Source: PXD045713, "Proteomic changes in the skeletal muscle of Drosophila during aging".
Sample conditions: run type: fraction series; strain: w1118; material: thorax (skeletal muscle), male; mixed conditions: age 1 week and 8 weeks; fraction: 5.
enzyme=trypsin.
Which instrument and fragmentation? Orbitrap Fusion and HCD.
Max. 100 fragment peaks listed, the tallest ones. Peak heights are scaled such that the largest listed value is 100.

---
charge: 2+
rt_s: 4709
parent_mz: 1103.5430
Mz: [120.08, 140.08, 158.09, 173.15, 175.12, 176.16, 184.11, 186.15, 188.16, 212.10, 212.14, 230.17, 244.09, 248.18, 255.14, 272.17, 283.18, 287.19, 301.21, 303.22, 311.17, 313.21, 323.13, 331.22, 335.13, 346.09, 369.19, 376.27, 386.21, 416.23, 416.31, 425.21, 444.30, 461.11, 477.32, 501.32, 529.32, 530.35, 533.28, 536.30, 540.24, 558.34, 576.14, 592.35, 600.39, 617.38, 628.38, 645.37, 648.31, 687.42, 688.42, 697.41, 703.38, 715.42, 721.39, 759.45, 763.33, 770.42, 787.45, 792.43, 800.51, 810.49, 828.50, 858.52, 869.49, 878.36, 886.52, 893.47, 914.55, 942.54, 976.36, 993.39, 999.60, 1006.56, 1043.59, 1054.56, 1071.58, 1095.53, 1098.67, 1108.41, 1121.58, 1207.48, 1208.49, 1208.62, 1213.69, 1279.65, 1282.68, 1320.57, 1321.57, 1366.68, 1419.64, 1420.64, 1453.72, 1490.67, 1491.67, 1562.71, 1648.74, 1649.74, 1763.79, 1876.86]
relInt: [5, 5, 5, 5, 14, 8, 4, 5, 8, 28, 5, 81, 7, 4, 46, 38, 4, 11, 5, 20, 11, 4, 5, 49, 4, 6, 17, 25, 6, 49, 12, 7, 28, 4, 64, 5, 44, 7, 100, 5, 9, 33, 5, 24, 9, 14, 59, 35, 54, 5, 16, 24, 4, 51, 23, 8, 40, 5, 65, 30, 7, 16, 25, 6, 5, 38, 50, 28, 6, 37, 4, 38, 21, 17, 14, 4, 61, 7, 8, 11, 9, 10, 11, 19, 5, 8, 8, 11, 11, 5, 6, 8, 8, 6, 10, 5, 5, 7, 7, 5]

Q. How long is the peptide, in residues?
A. The peptide has 18 residues.

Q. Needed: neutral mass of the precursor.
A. Using (m/z − 1.00728) × 2, the mass is 2205.071 Da.

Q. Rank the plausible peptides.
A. [TMT6plex]-TLNSAAVIVDDDDDFNPR (99%)

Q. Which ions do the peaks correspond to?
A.
F immonium: 120.08
y1-NH3: 158.09
y1: 175.12
int(NP-CO): 184.11
int(NP): 212.10
intact tag: 230.17
y2-NH3: 255.14
y2: 272.17
a1: 303.22
b1: 331.22
int(DDD): 346.09
y3-NH3: 369.19
y3: 386.21
a2: 416.31
b2: 444.30
int(DDDD): 461.11
a3: 530.35
y4: 533.28
b3: 558.34
a4: 617.38
b4: 645.37
y5: 648.31
a6: 759.45
y6: 763.33
b6-NH3: 770.42
b6: 787.45
a7: 858.52
b7-NH3: 869.49
y7: 878.36
b7: 886.52
y8-NH3: 976.36
y8: 993.39
b8: 999.60
b9: 1098.67
y9: 1108.41
y10: 1207.48
y10 isotope: 1208.49
b10: 1213.69
y11: 1320.57
y11 isotope: 1321.57
y12: 1419.64
y12 isotope: 1420.64
y13: 1490.67
y13 isotope: 1491.67
y15: 1648.74
y15 isotope: 1649.74

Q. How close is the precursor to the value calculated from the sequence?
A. -1.7 ppm, based on a calculated m/z of 1103.5449.

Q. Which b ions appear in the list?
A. b1, b2, b3, b4, b6, b7, b8, b9 and b10.